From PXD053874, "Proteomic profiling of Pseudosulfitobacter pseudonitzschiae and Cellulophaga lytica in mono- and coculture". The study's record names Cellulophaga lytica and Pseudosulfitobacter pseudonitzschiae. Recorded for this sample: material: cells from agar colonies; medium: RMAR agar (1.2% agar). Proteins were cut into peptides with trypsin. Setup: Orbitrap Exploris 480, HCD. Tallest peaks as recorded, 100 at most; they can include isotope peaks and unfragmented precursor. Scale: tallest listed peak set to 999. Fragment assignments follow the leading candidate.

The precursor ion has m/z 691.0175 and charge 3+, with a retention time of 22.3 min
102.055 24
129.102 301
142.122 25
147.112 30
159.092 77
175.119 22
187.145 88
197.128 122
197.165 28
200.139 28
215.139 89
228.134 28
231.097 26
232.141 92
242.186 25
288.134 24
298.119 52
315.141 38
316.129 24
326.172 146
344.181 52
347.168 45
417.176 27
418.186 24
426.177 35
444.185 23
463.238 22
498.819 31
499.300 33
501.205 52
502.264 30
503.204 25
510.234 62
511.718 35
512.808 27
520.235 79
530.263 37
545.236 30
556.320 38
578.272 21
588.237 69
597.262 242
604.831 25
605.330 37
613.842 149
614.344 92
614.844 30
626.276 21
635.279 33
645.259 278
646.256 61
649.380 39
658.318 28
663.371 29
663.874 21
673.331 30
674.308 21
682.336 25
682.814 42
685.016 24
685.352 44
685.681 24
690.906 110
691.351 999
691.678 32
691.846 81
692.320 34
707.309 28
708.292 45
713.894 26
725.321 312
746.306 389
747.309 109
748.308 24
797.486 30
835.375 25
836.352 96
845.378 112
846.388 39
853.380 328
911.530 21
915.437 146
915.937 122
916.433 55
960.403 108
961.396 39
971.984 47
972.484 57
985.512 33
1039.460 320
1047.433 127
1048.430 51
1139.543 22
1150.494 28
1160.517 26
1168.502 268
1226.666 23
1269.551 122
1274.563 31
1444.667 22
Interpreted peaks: y1 +R = 175.119, y2 +G = 232.141, y4 +DN[-17.0265] = 444.185, y5 +G = 501.205, y6 +S = 588.237, y7 +G = 645.259, y8 +T = 746.306, y9 +V = 845.378, y10 +D = 960.403, y11 +S = 1047.433, y12 +L = 1160.517, y13 +N = 1274.563, y15 +GI = 1444.667, y19(2+) = 915.437, y20(2+) +I = 971.984, b2 +KI = 242.186, b8 = 797.486, b9 +N = 911.530, b10(2+) +L = 512.808, b11(2+) +S = 556.320, b12 +D = 1226.666, b12(2+) = 613.842, b13(2+) +V = 663.371, b14(2+) +T = 713.894, y4-18 = 426.177, b12-18(2+) = 604.831, b12-17(2+) = 605.330, precursor-18(3+) = 685.016, b12(2+) 13C = 614.344, b12(2+) 13C2 = 614.844, b13(2+) 13C = 663.874, precursor-18(3+) 13C = 685.352, precursor-18(3+) 13C2 = 685.681, y8 13C = 747.309, y8 13C2 = 748.308, y9 13C = 846.388, y19(2+) 13C = 915.937, y19(2+) 13C2 = 916.433, y20(2+) 13C = 972.484, y11 13C = 1048.430
Hits: {"KIAADKGINLSDVTGSGDN[-17.0265]GR": "likely, 75%"}
Observed mass: 2070.031 Da